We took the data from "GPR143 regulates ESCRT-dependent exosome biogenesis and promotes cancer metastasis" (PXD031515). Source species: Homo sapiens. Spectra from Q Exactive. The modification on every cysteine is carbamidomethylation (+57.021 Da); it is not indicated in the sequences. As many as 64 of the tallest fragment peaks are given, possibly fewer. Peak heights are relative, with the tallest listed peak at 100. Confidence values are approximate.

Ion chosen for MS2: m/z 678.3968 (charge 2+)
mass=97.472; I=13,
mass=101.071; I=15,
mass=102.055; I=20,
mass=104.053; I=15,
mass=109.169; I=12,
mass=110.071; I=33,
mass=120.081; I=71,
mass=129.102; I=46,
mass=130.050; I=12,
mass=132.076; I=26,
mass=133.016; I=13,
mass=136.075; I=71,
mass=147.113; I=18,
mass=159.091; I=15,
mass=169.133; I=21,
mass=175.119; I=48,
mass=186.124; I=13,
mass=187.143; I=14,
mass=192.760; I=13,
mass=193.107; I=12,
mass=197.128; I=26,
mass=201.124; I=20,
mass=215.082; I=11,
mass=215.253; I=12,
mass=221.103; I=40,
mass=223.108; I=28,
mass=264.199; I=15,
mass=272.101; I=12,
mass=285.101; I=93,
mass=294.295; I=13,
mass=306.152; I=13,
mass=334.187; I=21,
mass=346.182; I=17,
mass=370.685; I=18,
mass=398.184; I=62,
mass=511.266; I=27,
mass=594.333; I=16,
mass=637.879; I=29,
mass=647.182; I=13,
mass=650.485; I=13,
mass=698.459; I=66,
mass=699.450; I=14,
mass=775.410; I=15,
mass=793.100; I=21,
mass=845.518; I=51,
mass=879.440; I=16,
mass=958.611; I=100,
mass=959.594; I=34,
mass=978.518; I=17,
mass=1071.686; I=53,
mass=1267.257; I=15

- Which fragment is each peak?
  175.119 (y1) | 698.459 (y6) | 845.518 (y7) | 958.611 (y8) | 1071.686 (y9) | 285.101 (b2) | 398.184 (b3) | 511.266 (b4) | 221.103 (b2-CH4SO) | 334.187 (b3-CH4SO) | 594.333 (b5-CH4SO) | 104.053 (imm(M)) | 110.071 (imm(H)) | 120.081 (imm(F))

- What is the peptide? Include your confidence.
  M[Oxidation]HLLFPLTLVR [99%]